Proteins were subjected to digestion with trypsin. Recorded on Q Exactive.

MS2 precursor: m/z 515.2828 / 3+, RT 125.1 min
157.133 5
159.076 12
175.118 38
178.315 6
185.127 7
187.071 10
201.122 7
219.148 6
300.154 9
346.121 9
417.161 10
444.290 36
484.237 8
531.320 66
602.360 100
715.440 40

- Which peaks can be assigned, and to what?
  157.133,int(AL-CO)
159.076,a2
175.118,y1
185.127,int(AL)
187.071,b2
300.154,b3
346.121,int(TED)
417.161,int(TEDA)
444.290,y4
531.320,y5
602.360,y6
715.440,y7

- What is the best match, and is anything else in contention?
  ADITEDALIASGLVR - almost certain, 99%

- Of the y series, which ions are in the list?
  y1, y4, y5, y6 and y7.